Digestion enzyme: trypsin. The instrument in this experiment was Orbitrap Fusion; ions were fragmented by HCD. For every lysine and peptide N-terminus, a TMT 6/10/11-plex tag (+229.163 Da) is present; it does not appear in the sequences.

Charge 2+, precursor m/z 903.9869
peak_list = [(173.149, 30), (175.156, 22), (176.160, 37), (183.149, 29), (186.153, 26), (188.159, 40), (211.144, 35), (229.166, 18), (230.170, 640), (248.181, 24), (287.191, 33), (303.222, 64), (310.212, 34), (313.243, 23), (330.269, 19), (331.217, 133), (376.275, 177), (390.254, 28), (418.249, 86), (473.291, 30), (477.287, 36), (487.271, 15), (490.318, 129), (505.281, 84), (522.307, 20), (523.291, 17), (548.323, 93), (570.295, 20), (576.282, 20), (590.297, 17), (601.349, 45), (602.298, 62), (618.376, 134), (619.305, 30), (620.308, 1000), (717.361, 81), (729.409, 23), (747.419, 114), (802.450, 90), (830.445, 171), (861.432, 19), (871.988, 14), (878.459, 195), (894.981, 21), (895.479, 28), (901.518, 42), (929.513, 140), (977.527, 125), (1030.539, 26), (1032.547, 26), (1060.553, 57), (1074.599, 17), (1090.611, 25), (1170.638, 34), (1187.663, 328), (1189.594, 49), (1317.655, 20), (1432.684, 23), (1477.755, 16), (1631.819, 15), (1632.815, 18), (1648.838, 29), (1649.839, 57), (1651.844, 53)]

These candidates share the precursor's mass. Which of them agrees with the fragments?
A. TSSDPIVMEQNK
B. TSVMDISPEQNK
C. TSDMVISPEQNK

Which one? A, TSSDPIVMEQNK. Matches (b and y ions) = 18 for A, 9 for B and 9 for C.

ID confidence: 0.99
Labelled peaks: 376.275: y(1) +K; 490.318: y(2) +N; 618.376: y(3) +Q; 747.419: y(4) +E; 878.459: y(5) +M; 977.527: y(6) +V; 1090.611: y(7) +I; 1187.663: y(8) +P; 331.217: b(1) +T; 418.249: b(2) +S; 505.281: b(3) +S; 620.308: b(4) +D; 717.361: b(5) +P; 830.445: b(6) +I; 929.513: b(7) +V; 1060.553: b(8) +M; 1189.594: b(9) +E; 1317.655: b(10) +Q; 473.291: y(2)-NH3; 601.349: y(3)-NH3; 729.409: y(4)-H2O; 861.432: y(5)-NH3; 1170.638: y(8)-NH3; 487.271: b(3)-H2O; 602.298: b(4)-H2O; 303.222: a(1); 390.254: a(2); 477.287: a(3); 802.450: a(6); 901.518: a(7); 894.981: p-H2O++; 895.479: p-NH3++; 183.149: internal PI-CO; 211.144: internal PI; 310.212: internal PIV; 570.295: internal PIVME; 230.170: intact tag